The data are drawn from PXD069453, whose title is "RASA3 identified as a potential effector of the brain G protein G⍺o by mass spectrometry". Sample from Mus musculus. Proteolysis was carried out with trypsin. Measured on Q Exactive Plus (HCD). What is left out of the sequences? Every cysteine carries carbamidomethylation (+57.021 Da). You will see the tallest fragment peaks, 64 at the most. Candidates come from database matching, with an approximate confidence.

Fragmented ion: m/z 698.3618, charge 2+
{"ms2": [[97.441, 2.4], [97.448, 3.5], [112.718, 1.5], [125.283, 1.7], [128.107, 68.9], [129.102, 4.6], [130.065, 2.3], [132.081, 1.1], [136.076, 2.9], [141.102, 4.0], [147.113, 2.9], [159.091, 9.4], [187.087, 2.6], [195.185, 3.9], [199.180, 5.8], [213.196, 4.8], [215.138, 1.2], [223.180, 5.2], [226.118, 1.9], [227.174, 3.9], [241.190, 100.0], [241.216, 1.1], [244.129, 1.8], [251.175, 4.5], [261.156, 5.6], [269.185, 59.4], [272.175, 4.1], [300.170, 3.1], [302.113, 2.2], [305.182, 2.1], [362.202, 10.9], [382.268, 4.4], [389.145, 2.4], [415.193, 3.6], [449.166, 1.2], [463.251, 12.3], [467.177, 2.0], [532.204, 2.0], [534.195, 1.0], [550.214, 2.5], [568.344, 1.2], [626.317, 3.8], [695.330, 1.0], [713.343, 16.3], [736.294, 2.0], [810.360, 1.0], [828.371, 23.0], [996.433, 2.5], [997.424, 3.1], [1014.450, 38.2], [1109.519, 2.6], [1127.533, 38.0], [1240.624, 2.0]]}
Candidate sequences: {"(ac)-LIIWDSYTTNK": "leaning, 80%", "something unlisted": "doubtful, 20%"}
Labelled peaks: a1 = 128.107 | y1-18 = 129.102 | Imm-Y = 136.076 | y1 = 147.113 | Imm-W = 159.091 | II-28 internal = 199.180 | II internal = 227.174 | a2 = 241.190 | y2-17 = 244.129 | b2-18 = 251.175 | y2 = 261.156 | b2 = 269.185 | IW-28 internal = 272.175 | IW internal = 300.170 | WD internal = 302.113 | y3 = 362.202 | b3 = 382.268 | WDS internal = 389.145 | IWD internal = 415.193 | y4 = 463.251 | DSYT internal = 467.177 | b4 = 568.344 | y5 = 626.317 | y6-18 = 695.330 | y6 = 713.343 | y7-18 = 810.360 | y7 = 828.371 | y8-18 = 996.433 | y8-17 = 997.424 | y8 = 1014.450 | y9-18 = 1109.519 | y9 = 1127.533 | y10 = 1240.624